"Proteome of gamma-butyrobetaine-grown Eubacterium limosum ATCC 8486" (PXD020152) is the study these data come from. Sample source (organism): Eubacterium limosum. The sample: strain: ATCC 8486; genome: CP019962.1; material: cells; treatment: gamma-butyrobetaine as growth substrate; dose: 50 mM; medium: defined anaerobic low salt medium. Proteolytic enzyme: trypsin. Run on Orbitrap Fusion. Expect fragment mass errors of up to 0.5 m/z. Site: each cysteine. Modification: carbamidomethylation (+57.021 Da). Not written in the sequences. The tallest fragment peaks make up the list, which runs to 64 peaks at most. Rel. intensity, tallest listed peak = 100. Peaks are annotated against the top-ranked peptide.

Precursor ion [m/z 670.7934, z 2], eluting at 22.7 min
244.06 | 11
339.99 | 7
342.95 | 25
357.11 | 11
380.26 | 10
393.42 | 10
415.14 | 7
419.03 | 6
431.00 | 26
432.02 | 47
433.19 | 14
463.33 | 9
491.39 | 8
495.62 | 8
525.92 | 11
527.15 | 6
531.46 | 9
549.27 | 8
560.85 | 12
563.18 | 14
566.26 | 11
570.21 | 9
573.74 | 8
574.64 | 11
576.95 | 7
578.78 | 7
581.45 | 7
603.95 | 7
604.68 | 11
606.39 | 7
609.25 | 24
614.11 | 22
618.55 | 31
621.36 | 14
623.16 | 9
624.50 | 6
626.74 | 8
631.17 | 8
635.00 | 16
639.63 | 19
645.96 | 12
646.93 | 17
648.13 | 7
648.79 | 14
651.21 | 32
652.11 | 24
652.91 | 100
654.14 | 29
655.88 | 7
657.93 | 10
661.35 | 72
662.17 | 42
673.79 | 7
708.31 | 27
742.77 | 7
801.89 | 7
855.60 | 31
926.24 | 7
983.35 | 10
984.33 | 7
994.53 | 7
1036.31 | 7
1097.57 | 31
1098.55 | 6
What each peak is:
609.25 y5
708.31 y6 +V
855.60 y7 +F
983.35 y9 +GA
1097.57 y10 +N
549.27 y10²⁺
614.11 y11²⁺ +E
244.06 b2 +NE
415.14 b4 +NG
994.53 b9
339.99 b3-H2O
661.35 precursor-H2O²⁺
984.33 y9 M+1
1098.55 y10 M+1
Likeliest peptide: NENGAFVM[Oxidation]DEAK, probability 99%
Formula: C55H85N15O22S | Matched intensity: 26% | Measured neutral mass: 1339.572 Da